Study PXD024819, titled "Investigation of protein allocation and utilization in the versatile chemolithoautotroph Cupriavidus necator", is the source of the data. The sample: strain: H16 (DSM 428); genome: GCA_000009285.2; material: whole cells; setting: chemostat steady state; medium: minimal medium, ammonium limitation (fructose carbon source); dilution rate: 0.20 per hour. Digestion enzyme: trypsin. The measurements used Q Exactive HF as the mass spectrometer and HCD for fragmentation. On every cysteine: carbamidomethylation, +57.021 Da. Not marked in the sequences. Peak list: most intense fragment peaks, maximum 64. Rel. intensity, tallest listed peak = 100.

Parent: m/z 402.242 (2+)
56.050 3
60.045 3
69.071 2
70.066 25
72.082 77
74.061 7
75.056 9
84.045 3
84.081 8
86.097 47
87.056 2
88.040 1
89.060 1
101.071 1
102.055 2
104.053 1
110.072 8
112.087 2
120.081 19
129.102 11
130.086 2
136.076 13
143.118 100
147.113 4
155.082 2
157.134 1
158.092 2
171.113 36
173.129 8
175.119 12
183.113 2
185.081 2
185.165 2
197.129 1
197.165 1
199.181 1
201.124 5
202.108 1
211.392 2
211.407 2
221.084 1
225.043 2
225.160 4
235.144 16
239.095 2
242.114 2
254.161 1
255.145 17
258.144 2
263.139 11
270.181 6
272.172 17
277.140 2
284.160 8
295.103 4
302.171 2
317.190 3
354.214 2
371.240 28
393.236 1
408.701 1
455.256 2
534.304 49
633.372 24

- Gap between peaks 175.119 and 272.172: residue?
  Delta = 97.053; match: proline (P) (residue mass 97.053).

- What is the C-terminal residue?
  R = arginine.

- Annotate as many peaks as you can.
  - y1 +R, 175.119
- y2 +P, 272.172
- y3 +V, 371.240
- y4 +Y, 534.304
- y5 +V, 633.372
- y5^2, 317.190
- b2 +GI, 171.113
- b3 +V, 270.181
- y1-NH3, 158.092
- y2-H2O, 254.161
- y2-NH3, 255.145
- y3-NH3, 354.214
- a2, 143.118
- prec-H2O^2, 393.236
- int VP, 197.129
- int VY-CO, 235.144
- int VY, 263.139
- imm. P, 70.066
- imm. V, 72.082
- imm. L/I, 86.097
- imm. R-NH3, 112.087
- imm. Y, 136.076

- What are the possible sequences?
  - GIVYVPR (0.99)

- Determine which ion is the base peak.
  The m/z 143.118 peak is a2, meaning the first 2 residues (GI), charge 1+, minus CO.

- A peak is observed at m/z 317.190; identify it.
  m/z 317.190 is due to y5^2, that is, the last 5 residues (VYVPR), charge 2+.

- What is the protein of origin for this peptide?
  ABC transporter substrate-binding protein (H16_A3298, Q0K6J9), residues 509 to 515.